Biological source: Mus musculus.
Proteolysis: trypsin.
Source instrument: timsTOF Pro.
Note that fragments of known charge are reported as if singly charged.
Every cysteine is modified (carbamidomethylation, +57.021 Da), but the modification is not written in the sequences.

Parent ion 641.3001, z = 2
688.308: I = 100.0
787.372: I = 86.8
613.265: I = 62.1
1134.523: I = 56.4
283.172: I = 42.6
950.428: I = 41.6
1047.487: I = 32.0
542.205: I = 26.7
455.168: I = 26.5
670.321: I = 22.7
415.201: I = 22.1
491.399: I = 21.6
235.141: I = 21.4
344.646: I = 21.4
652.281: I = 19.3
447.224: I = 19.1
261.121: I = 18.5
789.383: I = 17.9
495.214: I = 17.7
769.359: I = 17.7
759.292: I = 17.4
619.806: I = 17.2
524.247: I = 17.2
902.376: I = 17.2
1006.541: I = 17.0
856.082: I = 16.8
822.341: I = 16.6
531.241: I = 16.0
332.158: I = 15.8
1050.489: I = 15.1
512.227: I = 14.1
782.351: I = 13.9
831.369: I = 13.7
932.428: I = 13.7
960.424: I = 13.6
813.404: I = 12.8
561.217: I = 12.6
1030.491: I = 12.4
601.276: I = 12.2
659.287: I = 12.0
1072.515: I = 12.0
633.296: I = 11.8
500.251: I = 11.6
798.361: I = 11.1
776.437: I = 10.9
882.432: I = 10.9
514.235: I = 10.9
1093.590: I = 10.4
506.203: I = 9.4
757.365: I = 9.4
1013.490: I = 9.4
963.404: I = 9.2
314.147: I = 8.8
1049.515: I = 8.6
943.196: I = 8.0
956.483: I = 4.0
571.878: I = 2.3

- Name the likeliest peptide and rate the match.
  {"FSPYVSADMHK": "99%"}

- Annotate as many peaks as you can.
  b(3)-H2O at 314.147, b(3) at 332.158, int SPYV at 447.224, int ADMH at 455.168, b(4) at 495.214, y(4)-H2O at 512.227, y(9) 2+ at 524.247, y(5) at 601.276, y(6) at 688.308, y(7)-H2O at 769.359, y(7) at 787.372, y(8)-H2O at 932.428, y(8) at 950.428, y(9) at 1047.487, y(10) at 1134.523